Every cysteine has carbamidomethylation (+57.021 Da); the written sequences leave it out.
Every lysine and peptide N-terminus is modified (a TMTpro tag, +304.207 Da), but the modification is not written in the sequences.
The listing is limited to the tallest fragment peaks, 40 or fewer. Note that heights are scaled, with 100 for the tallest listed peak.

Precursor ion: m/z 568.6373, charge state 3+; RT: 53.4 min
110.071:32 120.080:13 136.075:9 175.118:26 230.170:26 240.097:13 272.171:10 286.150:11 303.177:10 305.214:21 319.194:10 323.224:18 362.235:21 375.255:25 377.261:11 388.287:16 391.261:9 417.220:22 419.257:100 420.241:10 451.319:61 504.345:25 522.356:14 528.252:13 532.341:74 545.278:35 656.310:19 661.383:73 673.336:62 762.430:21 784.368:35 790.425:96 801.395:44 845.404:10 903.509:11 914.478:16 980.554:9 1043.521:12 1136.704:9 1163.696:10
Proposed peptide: NIEELQQQNQR
Probability: 99%
Also possible: -
Molecular formula: C64[13C]7H119N21[15N]2O25; Mass error: -1.3 ppm; Backbone bonds with an ion: 10 of 10; Source protein: Nucleoprotein TPR (Tpr, F6ZDS4); Position in protein: 616-626; Species: Mus musculus; Neutral mass: 1702.890 Da; Residues whose order the peaks leave open: none
Assignments:
- 175.118: y1
- 303.177: y2
- 417.220: y3
- 545.278: y4
- 673.336: y5
- 801.395: y6
- 914.478: y7
- 1043.521: y8
- 419.257: b1
- 532.341: b2
- 661.383: b3
- 790.425: b4
- 903.509: b5
- 286.150: y2-NH3
- 528.252: y4-NH3
- 656.310: y5-NH3
- 784.368: y6-NH3
- 391.261: a1
- 504.345: a2
- 762.430: a4
- 305.214: intact tag

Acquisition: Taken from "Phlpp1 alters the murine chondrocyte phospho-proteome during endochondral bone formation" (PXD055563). The sample was taken from Mus musculus. Sample conditions: material: chondrocytes; extract: total protein (unenriched); fraction: 05. Protease for the digest: trypsin. What were the spectra measured on? Orbitrap Fusion Lumos.